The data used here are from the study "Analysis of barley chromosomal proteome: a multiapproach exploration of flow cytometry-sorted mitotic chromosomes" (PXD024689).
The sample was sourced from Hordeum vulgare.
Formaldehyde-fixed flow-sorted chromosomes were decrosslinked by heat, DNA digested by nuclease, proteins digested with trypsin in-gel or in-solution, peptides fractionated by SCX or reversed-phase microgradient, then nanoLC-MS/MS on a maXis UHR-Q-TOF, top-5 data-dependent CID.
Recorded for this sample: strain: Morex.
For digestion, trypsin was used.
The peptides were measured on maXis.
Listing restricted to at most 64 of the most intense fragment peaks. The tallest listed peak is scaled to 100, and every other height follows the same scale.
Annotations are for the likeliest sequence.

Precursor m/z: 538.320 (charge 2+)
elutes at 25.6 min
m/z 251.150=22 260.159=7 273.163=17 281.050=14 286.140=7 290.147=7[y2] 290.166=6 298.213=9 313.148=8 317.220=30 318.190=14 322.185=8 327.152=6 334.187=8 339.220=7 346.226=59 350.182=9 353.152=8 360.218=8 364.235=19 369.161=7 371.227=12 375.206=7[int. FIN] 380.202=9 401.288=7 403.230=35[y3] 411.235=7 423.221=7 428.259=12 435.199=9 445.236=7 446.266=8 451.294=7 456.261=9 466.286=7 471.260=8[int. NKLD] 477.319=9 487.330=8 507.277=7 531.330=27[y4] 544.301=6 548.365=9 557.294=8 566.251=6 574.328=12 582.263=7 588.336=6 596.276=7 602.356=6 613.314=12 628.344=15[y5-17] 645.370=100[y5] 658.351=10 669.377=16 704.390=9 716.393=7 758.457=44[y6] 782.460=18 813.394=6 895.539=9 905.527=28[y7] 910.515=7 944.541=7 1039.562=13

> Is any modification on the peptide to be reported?
No modifications to list.

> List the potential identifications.
VAFINKLDR (0.99)

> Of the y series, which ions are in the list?
y2, y3, y4, y5, y6 and y7.

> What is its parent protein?
Elongation factor G, mitochondrial (LOC123413408, F2DG12), residues 193 to 201.

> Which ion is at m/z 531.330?
m/z 531.330 is assigned as y4, that is, the last 4 residues (KLDR), charge 1+.